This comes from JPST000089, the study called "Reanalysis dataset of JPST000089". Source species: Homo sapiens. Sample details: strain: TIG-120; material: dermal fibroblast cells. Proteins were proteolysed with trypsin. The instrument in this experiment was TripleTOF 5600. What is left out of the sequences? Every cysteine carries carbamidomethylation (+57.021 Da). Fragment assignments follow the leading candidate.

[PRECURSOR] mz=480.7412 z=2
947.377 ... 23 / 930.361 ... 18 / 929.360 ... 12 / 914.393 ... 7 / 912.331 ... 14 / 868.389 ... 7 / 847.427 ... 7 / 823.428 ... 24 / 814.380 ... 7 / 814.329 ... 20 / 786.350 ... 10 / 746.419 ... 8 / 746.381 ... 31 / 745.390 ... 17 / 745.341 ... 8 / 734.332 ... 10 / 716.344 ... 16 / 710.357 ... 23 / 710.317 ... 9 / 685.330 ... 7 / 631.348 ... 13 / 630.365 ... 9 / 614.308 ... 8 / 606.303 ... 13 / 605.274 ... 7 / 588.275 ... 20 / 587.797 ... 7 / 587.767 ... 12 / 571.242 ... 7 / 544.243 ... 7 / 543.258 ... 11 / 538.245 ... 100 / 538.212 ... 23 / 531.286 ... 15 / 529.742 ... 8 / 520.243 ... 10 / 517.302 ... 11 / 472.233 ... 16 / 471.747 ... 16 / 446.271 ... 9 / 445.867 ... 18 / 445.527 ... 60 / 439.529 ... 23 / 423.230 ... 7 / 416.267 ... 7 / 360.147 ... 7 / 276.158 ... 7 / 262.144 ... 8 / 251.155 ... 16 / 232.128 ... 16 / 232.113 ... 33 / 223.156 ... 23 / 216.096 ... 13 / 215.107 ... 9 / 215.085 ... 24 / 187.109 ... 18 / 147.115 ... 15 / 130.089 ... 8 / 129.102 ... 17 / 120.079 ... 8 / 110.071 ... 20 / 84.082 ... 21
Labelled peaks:
imm K-NH3 84.08
y1-H2O+ 129.10
y1-NH3+ 130.09
y1+ 147.12
b2+ 216.10
y2+ 276.16
precursor-H2O++ 471.75
precursor-NH3++ 472.23
y4+ 517.30
y5-NH3+ 614.31
y5+ 631.35
b6+ 685.33
y6+ 745.39
b7+ 814.38
Best hit: SQNNLQEK
Match probability: 0.90
Mods: none
Formula: C38H65N13O16
Precursor error: +0.6 ppm
Intensity explained: 18%
From protein: Coiled-coil domain-containing protein 30 (CCDC30, Q5VVM6)
Residues: 334-341
Precursor neutral mass: 959.468 Da
Order taken from the database: S1-Q2, L5-Q6